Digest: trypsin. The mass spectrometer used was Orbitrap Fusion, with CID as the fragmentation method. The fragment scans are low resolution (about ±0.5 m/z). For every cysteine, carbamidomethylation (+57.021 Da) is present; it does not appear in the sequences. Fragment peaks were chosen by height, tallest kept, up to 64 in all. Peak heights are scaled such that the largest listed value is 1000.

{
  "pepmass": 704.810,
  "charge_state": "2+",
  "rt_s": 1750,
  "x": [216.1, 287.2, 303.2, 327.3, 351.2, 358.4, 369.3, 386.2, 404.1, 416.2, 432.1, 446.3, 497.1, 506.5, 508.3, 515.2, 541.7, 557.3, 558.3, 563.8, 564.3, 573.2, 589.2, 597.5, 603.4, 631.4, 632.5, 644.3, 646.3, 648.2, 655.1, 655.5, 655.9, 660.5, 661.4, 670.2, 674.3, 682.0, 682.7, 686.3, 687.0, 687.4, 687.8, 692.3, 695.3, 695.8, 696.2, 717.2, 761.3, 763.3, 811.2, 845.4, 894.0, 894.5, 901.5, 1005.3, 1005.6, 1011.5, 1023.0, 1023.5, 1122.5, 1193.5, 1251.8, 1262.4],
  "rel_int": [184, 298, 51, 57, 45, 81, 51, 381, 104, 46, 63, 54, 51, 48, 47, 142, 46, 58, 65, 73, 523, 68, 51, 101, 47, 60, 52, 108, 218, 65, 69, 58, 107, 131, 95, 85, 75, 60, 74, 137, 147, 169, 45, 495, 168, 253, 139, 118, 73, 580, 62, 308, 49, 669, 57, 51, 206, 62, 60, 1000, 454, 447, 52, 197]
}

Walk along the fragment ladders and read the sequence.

The precursor m/z of 704.810 at charge 2+ translates to a neutral mass of 1407.605 Da.

Here is the y series, read from the C-terminus and starting from water plus a proton (19.018):
y ion 404.1: +385.1 = residues left unassigned
y ion 564.3: +160.2 = C(+57.02)
y ion 692.3: +128.0 = K/Q
y ion 763.3: +71.0 = A
y ion 894.5: +131.2 = M
y ion 1023.5: +129.0 = E
y ion 1122.5: +99.0 = V
y ion 1193.5: +71.0 = A
How far from the last y ion to MH+? 215.1 = possibly K/Q + S, or N + T

b series, read from the N-terminus, starting from a proton (1.007):
b2 216.1: +215.1 = possibly K/Q + S, or N + T
b3 287.2: +71.1 = A
b4 386.2: +99.0 = V
b5 515.2: +129.0 = E
b6 646.3: +131.1 = M
b7 717.2: +70.9 = A
b8 845.4: +128.2 = K/Q
b ion 1262.4: +417.0 = residues left unassigned
What remains between the final b ion and the whole peptide (MH+, less water)? 128.2 = K/Q

Given the precursor mass, the b ion at 1262.4 and the y ion at 404.1 break bonds that are 256.9 apart: possibly A + W, or C(+57.02) + P, or E + K/Q, or R + T

These singly charged ions give only part of the sequence: (215.1 Da)AVEMA(K/Q)C(256.9 Da)(K/Q).

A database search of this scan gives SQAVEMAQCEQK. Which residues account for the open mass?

215.1 Da is SQ, whose residues add up to 215.091.
256.9 Da is EQ, whose residues add up to 257.101.
Calculated mass 1407.612 Da; observed 1407.605 Da.

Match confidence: 0.99
Annotation:
b2	216.1
b3	287.2
a4	358.4
b4-17	369.3
b4	386.2
y3	404.1
b5-18	497.1
b5	515.2
y4	564.3
y10^2	597.5
b6	646.3
y5-18	674.3
y5	692.3
parent-18^2	695.8
b7	717.2
y6	763.3
b8	845.4
y7	894.5
y8	1023.5
y9	1122.5
y10	1193.5
b11	1262.4